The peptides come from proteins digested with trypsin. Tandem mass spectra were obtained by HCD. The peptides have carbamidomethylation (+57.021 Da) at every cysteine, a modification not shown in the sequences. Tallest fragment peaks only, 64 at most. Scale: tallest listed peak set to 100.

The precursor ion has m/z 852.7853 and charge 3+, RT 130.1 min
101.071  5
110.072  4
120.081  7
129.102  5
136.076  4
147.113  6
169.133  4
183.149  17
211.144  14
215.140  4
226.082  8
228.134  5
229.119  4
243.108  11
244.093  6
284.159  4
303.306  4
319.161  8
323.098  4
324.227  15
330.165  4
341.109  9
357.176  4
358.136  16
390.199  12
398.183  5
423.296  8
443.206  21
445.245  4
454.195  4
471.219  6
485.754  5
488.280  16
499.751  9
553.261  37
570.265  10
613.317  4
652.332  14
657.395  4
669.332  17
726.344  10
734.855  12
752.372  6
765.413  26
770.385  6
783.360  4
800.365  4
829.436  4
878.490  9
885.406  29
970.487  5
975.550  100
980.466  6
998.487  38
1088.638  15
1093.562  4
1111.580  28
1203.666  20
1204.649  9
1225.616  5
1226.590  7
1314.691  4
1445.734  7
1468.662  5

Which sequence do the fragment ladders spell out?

The 3+ precursor ion, m/z 852.7853, has neutral mass 2555.334 Da.

y series | from C-terminus | start H2O + H+ (19.018):
y1 147.113: +128.095 = K
y3 319.161: +172.048 = perhaps D + G (order unknown)
y4 390.199: +71.038 = A
y5 553.261: +163.062 = Y
y6 652.332: +99.071 = V
y7 765.413: +113.081 = L/I
y8 878.490: +113.077 = L/I
y9 975.550: +97.060 = P
y10 1088.638: +113.088 = L/I
y11 1203.666: +115.028 = D
Mass difference, last y ion to MH+: 1352.68 = an unassigned stretch

Stepping through the b ions from the N-terminus, beginning from a proton (1.007):
b? 398.183: +397.176 = an unassigned stretch
b? 570.265: +172.082 = perhaps A + T (order unknown)
b? 669.332: +99.067 = V
b? 770.385: +101.053 = T
b? 885.406: +115.021 = D
b? 998.487: +113.081 = L/I
b? 1111.580: +113.093 = L/I
b? 1225.616: +114.036 = N

From b 1225.616, y 1203.666 and the neutral mass: 128.07 = Q

Result: <397.176><172.082>VTDLLNQDLPLLVYA<172.048>K, incomplete where a mass is shown. Leu and Ile weigh the same, so both are written L.

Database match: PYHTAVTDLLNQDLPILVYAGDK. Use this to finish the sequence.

397.176 = PYH (calculated 397.175)
172.082 = TA (calculated 172.085)
172.048 = GD (calculated 172.048)
Calculated mass 2555.327 Da; observed 2555.334 Da.

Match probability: 0.99
Peak identities:
101.071 → Imm-Q
110.072 → Imm-H
129.102 → y1-18
136.076 → Imm-Y
147.113 → y1
183.149 → internal LP-28
211.144 → internal LP
228.134 → internal LN
229.119 → internal DL
243.108 → internal NQ
244.093 → internal QD
319.161 → y3
324.227 → internal LPI
330.165 → internal TDL
357.176 → internal QDL
358.136 → internal NQD
390.199 → y4
398.183 → b3
423.296 → internal PILV
443.206 → b8^2+
471.219 → internal LNQD
488.280 → y9^2+
499.751 → b9^2+
553.261 → y5
570.265 → b5
613.317 → b11^2+
652.332 → y6
657.395 → internal PILVYA
669.332 → b6
726.344 → b13-17^2+
734.855 → b13^2+
752.372 → b7-18
765.413 → y7
770.385 → b7
878.490 → y8
885.406 → b8
975.550 → y9
980.466 → b9-18
998.487 → b9
1088.638 → y10
1093.562 → b10-18
1111.580 → b10
1203.666 → y11
1225.616 → b11
1314.691 → y12-17